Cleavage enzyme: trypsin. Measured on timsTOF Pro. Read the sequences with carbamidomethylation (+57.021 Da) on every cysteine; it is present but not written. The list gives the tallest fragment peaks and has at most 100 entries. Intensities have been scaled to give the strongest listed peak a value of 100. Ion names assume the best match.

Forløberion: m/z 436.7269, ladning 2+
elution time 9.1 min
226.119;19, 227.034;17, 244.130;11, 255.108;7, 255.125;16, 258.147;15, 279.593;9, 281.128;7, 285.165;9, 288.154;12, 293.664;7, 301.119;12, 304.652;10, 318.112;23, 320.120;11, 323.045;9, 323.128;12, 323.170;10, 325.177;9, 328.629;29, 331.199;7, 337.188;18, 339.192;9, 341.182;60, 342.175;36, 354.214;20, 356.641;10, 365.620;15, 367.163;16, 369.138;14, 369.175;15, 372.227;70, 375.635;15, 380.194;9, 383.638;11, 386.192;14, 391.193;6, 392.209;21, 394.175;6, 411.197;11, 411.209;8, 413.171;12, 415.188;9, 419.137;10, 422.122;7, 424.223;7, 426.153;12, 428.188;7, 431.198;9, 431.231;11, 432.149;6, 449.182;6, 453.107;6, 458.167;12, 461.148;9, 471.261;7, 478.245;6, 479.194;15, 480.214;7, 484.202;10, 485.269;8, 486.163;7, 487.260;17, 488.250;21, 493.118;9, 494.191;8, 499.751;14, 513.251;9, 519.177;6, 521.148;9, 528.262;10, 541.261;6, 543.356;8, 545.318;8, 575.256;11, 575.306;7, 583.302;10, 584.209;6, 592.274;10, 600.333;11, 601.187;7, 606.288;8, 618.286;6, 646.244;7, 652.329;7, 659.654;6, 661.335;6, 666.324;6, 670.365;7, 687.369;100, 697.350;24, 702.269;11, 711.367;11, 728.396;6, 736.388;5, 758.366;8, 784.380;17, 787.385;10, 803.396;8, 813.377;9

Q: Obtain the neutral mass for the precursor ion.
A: 871.439 Da. Working: subtract the proton mass 1.00728 from the m/z, then multiply by 2.

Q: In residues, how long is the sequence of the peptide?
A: Its length is 8 residues.

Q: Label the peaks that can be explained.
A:
m/z 372.227: y3 +PQK
m/z 487.260: y4 +D
m/z 244.130: y4^2
m/z 600.333: y5 +L
m/z 687.369: y6 +S
m/z 258.147: y2-NH3
m/z 354.214: y3-H2O
m/z 583.302: y5-NH3
m/z 784.380: y7-NH3
m/z 392.209: y7-H2O^2
m/z 255.108: b3-H2O
m/z 369.175: b4-NH3
m/z 484.202: b5-NH3

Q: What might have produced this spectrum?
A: ANSLDPQK
Est. probability: 98%

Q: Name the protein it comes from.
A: Leu/Ile/Val-binding protein homolog 5 (BruAb2_1129, Q576D4), residues 337 to 344.

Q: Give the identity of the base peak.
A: The ion at m/z 687.369 is y6, corresponding to the last 6 residues (SLDPQK), charge 1+.